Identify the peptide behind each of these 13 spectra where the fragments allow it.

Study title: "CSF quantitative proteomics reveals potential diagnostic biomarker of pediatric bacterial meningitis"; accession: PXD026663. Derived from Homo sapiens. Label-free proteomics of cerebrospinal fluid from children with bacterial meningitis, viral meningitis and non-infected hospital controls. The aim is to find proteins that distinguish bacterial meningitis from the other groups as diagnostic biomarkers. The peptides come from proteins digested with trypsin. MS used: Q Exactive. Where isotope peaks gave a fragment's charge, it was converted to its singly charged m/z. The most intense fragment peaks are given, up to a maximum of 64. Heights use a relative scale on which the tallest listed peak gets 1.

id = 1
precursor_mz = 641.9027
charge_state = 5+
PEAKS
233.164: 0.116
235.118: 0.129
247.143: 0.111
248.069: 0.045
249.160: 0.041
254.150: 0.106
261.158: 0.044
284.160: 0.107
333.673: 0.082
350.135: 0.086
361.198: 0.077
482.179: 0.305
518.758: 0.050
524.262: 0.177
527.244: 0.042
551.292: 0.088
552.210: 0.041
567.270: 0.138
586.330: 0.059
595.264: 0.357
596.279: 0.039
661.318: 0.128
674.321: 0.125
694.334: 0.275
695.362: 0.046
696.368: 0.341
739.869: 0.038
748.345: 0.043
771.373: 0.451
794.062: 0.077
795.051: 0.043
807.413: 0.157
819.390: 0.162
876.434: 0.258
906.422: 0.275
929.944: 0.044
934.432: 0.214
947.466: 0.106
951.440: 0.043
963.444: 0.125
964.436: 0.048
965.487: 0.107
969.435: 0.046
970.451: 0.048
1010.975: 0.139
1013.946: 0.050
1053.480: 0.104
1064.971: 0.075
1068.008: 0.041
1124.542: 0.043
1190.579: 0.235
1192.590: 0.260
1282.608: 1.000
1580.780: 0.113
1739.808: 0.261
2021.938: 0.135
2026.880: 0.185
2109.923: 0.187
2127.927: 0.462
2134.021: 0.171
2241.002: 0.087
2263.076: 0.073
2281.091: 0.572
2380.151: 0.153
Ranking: {"C(+57.02)SPHLVLSALTSDNH(+57.02)GATYAFSGTHYWR": "55%", "C(+57.02)SPHLVLSALTSD(+57.02)NHGATYAFSGTHYWR": "15%"}
Marked peaks (top candidate):
b2	248.069
y2	361.198
b4	482.179
y3	524.262
y8^2	527.244
a5	567.270
b5	595.264
y4	661.318
b6	694.334
b7	807.413
y6	819.390
b8-H2O	876.434
y7	906.422
b9-H2O	947.466
b18-NH3^2	951.440
b9	965.487
y17^2	1013.946
y8	1053.480
b20-H2O^2	1068.008
y9	1124.542
y17	2026.880
y18-H2O	2109.923
y18	2127.927
y19	2241.002

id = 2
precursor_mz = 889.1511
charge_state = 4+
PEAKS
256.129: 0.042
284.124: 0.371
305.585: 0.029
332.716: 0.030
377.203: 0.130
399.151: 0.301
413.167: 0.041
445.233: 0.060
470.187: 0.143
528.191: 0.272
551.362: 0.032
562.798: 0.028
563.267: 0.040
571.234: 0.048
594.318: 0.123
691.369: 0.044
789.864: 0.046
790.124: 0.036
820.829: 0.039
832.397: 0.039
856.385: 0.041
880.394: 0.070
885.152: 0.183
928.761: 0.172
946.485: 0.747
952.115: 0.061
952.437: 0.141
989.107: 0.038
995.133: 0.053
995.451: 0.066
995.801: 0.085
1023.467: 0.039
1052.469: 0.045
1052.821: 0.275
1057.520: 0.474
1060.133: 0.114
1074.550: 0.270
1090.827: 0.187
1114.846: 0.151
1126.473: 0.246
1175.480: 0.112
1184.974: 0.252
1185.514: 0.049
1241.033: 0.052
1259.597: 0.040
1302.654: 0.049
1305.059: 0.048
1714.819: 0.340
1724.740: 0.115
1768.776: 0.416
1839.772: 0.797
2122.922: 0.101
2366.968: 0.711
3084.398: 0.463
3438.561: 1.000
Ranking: {"DPADASEAHESSSR(+14.02)GEAGAPGEEDIQGPTKADTEK": "20%", "DPADASE(+14.02)AHESSSRGEAGAPGEEDIQGPTKADTEK": "20%", "DPADASEAHE(+14.02)SSSRGEAGAPGEEDIQGPTKADTEK": "15%", "DPADASEAHESSSRGE(+14.02)AGAPGEEDIQGPTKADTEK": "15%"}
Marked peaks (top candidate):
a3	256.129
b3	284.124
y3	377.203
b4	399.151
PGEE internal	413.167
y8^2	445.233
b5	470.187
PGEED internal	528.191
y5	563.267
b17^3	571.234
y11^2	594.318
y6	691.369
y9	946.485
y31^3	1052.469
y10-NH3	1057.520
y10	1074.550
y32^3	1090.827
b23^2	1126.473
b24-NH3^2	1175.480
y12	1302.654
y16	1714.819
b19	1839.772
b24	2366.968
y30	3084.398
y34	3438.561

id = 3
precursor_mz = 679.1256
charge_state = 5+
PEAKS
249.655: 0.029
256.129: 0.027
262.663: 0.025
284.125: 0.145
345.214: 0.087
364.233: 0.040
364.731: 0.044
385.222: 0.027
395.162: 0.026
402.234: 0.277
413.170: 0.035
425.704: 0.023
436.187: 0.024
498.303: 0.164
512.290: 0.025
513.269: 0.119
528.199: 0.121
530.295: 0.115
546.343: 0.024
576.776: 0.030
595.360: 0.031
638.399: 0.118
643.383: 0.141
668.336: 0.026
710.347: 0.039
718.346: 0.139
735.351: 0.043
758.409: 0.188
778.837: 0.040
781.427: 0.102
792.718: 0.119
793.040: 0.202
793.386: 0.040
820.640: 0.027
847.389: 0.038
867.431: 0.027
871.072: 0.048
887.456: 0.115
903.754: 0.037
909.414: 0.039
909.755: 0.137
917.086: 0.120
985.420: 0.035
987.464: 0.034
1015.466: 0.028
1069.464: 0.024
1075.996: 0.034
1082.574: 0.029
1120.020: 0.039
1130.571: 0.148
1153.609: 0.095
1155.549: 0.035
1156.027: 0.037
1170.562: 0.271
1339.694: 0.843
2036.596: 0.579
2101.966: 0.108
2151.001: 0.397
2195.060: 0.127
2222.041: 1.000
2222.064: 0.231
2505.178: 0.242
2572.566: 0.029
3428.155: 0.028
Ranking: {"LLRDPADASE(+14.02)AHESSSRGEAGAPGEEDIQGPTK": "80%"}
Marked peaks:
b4^2	249.655
GPT internal	256.129
DPA internal	284.125
y3	345.214
LRD internal	385.222
y4	402.234
PGEE internal	413.170
b4	498.303
y5-H2O	512.290
y5-NH3	513.269
PGEED internal	528.199
y5	530.295
y11-H2O^2	576.776
b5	595.360
y6	643.383
b13^2	710.347
y7	758.409
b7	781.427
b24^3	792.718
y25^3	847.389
y26^3	871.072
y8	887.456
y27^3	909.414
b27^3	917.086
b21^2	1075.996
y22^2	1120.020
y23^2	1155.549
y11	1170.562
y21	2101.966
b21	2151.001
b22	2222.041
b25	2505.178

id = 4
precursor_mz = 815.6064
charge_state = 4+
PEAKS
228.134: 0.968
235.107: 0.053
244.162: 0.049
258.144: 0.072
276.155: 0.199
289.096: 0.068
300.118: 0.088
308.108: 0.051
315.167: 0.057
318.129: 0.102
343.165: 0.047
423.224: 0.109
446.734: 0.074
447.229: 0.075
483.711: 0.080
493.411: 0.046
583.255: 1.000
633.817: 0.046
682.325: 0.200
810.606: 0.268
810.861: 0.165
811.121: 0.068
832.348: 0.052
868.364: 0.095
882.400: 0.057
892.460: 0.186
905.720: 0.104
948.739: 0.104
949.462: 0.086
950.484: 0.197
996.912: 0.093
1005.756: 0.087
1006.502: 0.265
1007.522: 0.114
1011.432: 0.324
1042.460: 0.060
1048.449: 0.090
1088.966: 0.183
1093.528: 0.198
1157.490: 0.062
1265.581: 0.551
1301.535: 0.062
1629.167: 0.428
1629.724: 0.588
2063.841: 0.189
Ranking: {"VQSTELC(+57.02)AGHLAGGTDSC(+57.02)QGDSGGPLVC(+57.02)FEK, carrying a sodium ion in place of a proton (+21.982 Da) at an undetermined site": "90%"}
Marked peaks:
b2	228.134
y2-H2O	258.144
y2	276.155
C(+57.02)Q internal	289.096
STE-H2O internal	300.118
C(+57.02)F internal	308.108
b3	315.167
STE internal	318.129
y3	423.224
y7^2	446.734
y4	583.255
y5	682.325
y7	892.460
y26^3	905.720
y27^3	948.739
y19^2	996.912
y9	1006.502
y29^3	1011.432
y21^2	1088.966
y10	1093.528
y22^2	1157.490
y12	1265.581
y25^2	1301.535
y20	2063.841

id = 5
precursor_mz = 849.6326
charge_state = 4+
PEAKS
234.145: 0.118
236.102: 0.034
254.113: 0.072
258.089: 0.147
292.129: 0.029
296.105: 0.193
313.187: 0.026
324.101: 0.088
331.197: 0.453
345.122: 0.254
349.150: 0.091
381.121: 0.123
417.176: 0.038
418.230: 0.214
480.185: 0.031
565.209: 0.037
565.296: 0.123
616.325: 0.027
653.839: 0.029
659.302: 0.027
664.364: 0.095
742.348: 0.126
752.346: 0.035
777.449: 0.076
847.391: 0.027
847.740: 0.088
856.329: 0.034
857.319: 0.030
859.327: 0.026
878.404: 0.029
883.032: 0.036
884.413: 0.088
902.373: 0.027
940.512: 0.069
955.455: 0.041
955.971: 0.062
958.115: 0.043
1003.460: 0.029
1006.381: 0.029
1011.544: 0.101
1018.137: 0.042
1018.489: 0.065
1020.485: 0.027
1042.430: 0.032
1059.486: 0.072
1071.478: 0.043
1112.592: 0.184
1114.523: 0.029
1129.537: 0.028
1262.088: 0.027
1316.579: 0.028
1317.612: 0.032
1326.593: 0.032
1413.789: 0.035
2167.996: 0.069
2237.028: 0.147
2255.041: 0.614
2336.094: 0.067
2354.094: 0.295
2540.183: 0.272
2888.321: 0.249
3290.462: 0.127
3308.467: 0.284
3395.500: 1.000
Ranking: {"SPC(+57.02)YGYQWVSEEHEEAHH(+57.02)TAYLVFSPSK": "60%", "SPC(+57.02)YGYQWVSEEHEEAH(+57.02)HTAYLVFSPSK": "5%", "SPC(+57.02)YGYQWVSEEH(+57.02)EEAHHTAYLVFSPSK": "5%"}
Marked peaks (top candidate):
y2	234.145
PC(+57.02) internal	258.089
YQ internal	292.129
C(+57.02)Y-CO internal	296.105
y3-H2O	313.187
C(+57.02)Y internal	324.101
y3	331.197
b3	345.122
GYQ internal	349.150
C(+57.02)YG internal	381.121
y4	418.230
b5	565.209
y5	565.296
y11^2	653.839
y6	664.364
y19^3	752.346
y7	777.449
y21^3	847.391
b7	856.329
y8	940.512
y16^2	955.455
y9	1011.544
y10	1112.592
y21-NH3^2	1262.088
y18	2167.996
y19-H2O	2237.028
y19	2255.041
y20-H2O	2336.094
y20	2354.094
y21	2540.183
y24	2888.321
y27-H2O	3290.462
y27	3308.467
p	3395.500

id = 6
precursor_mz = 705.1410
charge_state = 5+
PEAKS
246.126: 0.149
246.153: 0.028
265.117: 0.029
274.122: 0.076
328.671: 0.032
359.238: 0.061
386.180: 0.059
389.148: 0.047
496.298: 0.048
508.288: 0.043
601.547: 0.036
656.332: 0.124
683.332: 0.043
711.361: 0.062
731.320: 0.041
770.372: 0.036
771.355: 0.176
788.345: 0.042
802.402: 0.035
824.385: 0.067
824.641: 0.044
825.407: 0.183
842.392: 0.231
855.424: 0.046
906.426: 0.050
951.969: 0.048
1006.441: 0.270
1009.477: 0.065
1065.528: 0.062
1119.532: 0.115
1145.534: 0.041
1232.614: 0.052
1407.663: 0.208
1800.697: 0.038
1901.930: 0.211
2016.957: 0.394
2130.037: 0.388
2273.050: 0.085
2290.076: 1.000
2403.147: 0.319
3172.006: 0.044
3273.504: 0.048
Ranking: {"NLNEKDYELLC(+57.02)LDGTRKPVEEYAN(+0.98)C(+57.02)HLAR": "90%"}
PTMs: carbamidomethylation on C11, deamidation on N24 and carbamidomethylation on C25
Mass error: -0.8 ppm
Marked peaks:
LC(+57.02)-CO internal	246.126
y2	246.153
LC(+57.02) internal	274.122
y5^2	328.671
y3	359.238
y6^2	386.180
C(+57.02)LD internal	389.148
y4	496.298
y5	656.332
y6	771.355
y7	842.392
b8	1006.441
b25^3	1009.477
y18^2	1065.528
b9	1119.532
y19^2	1145.534
b10	1232.614
y16	1901.930
y17	2016.957
y18	2130.037
y19-NH3	2273.050
y19	2290.076
y20	2403.147

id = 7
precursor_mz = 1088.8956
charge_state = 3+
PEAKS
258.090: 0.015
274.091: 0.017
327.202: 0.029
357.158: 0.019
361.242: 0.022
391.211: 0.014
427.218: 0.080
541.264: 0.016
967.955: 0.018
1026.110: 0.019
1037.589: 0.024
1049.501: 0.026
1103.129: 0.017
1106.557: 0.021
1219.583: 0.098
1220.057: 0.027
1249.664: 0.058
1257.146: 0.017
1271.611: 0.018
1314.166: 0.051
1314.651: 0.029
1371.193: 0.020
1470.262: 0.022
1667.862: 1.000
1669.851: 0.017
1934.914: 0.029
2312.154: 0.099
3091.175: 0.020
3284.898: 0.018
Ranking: {"IVNPTLDSLTLEWDPPSHPN(+0.98)GILTEYTLK": "85%"}
PTMs: deamidation on N20
Mass error: +1.5 ppm
Marked peaks:
b3	327.202
y3	361.242
PTLD internal	427.218
y9	1037.589
y18^2	1049.501
y11	1249.664
y23^2	1314.166
b25^2	1371.193
y15	1667.862
y20	2312.154

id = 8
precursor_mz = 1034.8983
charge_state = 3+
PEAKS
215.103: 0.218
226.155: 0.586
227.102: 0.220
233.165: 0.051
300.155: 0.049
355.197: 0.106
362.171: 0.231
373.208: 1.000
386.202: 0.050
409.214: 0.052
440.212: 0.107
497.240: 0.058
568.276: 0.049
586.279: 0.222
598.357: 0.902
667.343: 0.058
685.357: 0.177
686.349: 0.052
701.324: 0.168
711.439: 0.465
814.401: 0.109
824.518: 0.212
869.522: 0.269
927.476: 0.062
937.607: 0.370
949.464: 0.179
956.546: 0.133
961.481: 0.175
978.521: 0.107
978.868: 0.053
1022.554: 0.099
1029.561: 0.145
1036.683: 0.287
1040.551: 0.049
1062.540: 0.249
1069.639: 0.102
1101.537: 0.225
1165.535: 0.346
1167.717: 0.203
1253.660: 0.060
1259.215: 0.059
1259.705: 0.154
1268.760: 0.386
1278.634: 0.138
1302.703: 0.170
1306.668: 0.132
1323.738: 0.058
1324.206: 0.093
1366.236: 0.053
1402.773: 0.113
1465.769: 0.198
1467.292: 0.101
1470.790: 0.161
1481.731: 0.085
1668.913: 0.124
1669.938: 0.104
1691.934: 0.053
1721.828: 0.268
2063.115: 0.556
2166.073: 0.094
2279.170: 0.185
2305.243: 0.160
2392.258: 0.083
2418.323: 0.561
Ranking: {"VAEGTQVLELPFKGDDITMVLILPKPEK with a sodium ion in place of a proton (+21.982 Da) (unlocalised)": "90%"}
Marked peaks:
PK internal	226.155
PE internal	227.102
b3	300.155
y3-H2O	355.197
E(+21.98)LP internal	362.171
y3	373.208
GTQV internal	386.202
b5-H2O	440.212
b6-H2O	568.276
b6	586.279
y5	598.357
b7-H2O	667.343
b7	685.357
y6	711.439
y7	824.518
y8	937.607
b9	949.464
y9	1036.683
b10	1062.540
y10	1167.717
y22^2	1259.215
y11	1268.760
b12	1306.668
y15	1668.913
b16	1721.828
b20	2166.073
b21	2279.170
y20	2305.243
b22	2392.258
y21	2418.323

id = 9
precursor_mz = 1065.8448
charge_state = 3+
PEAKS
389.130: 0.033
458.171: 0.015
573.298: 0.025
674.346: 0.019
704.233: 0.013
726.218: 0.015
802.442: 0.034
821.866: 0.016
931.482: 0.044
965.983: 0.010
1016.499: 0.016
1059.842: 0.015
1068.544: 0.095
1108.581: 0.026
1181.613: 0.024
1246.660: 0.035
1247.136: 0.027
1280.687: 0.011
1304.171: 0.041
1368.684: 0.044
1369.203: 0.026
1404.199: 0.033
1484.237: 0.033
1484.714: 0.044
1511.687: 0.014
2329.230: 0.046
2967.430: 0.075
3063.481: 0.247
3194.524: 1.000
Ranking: no peptide assigned

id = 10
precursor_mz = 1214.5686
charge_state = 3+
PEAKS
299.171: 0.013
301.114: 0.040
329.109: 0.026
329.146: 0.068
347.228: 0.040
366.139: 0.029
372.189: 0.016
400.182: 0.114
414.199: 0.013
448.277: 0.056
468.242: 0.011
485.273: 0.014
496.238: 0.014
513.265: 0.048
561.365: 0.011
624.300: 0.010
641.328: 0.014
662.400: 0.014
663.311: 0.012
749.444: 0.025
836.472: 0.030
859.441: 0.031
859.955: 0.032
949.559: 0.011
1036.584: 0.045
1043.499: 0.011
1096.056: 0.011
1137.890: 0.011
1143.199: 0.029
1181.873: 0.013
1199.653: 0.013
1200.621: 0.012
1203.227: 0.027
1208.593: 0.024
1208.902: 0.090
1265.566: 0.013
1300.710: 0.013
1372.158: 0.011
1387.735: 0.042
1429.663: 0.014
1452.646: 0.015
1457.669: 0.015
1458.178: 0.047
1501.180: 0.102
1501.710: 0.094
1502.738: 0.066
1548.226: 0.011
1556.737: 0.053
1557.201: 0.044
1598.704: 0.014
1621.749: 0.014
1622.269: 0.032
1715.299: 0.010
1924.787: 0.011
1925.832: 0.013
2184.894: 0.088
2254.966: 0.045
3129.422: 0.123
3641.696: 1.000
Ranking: {"VDNALQSGNSQESVTEQDSKDSTYSLSSTLTLSK, carrying a sodium ion in place of a proton (+21.982 Da) at an undetermined site": "90%"}
Marked peaks:
NAL internal	299.171
DNA internal	301.114
b3	329.146
y3	347.228
a4	372.189
b4	400.182
DNAL internal	414.199
y4	448.277
a5	485.273
b5-NH3	496.238
b5	513.265
y5	561.365
b6-NH3	624.300
b6	641.328
y6	662.400
y7	749.444
y8	836.472
y16^2	859.441
y9	949.559
y10	1036.584
y32^3	1143.199
y11	1199.653
p-NH3^3	1208.902
y12	1300.710
y25^2	1372.158
y13	1387.735
b14	1429.663
y27^2	1457.669
y27^2+i	1458.178
y28^2	1501.180
y14	1502.738
y29-NH3^2	1556.737
y30^2	1621.749
b18	1924.787
b21	2254.966
y29	3129.422
p	3641.696

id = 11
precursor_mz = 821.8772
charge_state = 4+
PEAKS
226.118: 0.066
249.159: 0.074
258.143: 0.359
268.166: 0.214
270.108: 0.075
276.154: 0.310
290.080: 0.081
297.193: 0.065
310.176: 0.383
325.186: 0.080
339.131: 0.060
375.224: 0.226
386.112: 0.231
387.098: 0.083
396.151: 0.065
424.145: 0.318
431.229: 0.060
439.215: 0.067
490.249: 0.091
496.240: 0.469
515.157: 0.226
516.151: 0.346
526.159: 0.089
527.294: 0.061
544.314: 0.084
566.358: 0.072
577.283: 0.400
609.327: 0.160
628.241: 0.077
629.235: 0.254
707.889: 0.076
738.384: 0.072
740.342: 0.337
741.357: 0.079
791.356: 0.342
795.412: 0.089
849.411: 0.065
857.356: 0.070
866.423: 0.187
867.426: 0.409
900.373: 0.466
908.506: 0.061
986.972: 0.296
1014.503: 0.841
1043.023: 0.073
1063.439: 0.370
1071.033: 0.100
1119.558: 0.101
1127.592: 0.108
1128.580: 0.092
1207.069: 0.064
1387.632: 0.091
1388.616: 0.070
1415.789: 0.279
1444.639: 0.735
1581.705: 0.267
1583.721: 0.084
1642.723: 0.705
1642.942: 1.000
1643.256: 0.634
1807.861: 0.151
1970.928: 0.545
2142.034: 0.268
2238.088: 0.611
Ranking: {"SLGPN(+0.98)SC(+57.02)SAN(+0.98)GPGLYLIHGPNLYC(+57.02)YSDVEK": "85%"}
PTMs: deamidation on N5, carbamidomethylation on C7, deamidation on N10 and carbamidomethylation on C24
Mass error: -0.1 ppm
Marked peaks:
b3	258.143
LGP internal	268.166
GPN(+0.98) internal	270.108
y2	276.154
PNL internal	325.186
y3	375.224
PGLY internal	431.229
y4	490.249
C(+57.02)YSD internal	526.159
YLIH internal	527.294
PGLYL internal	544.314
y5	577.283
y6	740.342
y13^2	791.356
b9-H2O	857.356
y7	900.373
y8	1063.439
y18^2	1071.033
y19^2	1119.558
y11	1387.632
y12	1444.639
y13	1581.705
y15	1807.861
y16	1970.928
y19	2238.088

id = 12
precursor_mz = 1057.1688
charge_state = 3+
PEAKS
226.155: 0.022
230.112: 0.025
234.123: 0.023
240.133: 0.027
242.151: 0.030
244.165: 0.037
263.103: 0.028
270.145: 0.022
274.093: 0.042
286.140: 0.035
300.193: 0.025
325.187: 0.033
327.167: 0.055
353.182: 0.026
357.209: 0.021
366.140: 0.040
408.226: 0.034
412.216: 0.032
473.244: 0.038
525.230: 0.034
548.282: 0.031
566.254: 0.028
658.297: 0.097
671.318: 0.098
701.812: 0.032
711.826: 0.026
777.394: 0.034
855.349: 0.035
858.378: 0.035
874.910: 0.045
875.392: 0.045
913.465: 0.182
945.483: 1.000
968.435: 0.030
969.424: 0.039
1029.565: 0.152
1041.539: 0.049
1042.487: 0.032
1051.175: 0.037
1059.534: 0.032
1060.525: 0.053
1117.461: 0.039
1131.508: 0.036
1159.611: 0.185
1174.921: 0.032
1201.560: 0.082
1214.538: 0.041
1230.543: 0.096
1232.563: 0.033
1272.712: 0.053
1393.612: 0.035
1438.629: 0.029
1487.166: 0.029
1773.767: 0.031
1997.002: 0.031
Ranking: {"N(+0.98)FPPSQDASGDLYTTSSQLTLPATQC(+57.02)LAGK": "80%"}
Marked peaks:
TQ internal	230.112
QL internal	242.151
b2	263.103
PAT internal	270.145
GDL internal	286.140
y9^2	473.244
PPSQD internal	525.230
y5	548.282
PATQC(+57.02)L internal	671.318
y7	777.394
b8	858.378
y9	945.483
y10-NH3	1041.539
p-H2O^3	1051.175
b11	1117.461
y11	1159.611
b12	1230.543
y12	1272.712
b13	1393.612

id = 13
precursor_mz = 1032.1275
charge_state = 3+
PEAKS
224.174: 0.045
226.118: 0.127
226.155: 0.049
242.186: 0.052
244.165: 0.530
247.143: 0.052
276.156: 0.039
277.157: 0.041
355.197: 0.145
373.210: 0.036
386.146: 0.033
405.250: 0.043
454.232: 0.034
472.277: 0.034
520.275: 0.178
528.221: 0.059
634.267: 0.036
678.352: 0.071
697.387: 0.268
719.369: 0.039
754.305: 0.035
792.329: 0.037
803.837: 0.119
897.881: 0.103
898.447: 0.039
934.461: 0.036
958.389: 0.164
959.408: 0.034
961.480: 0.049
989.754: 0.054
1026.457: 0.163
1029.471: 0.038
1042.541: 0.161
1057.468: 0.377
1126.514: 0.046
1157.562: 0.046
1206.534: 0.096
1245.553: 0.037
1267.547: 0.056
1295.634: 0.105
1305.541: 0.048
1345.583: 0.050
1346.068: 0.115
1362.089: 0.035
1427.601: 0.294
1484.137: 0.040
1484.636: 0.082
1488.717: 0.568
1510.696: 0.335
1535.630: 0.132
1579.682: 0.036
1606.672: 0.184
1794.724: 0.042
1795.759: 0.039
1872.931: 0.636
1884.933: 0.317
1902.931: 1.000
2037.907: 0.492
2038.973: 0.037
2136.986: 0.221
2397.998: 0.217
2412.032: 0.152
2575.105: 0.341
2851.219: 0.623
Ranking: no peptide assigned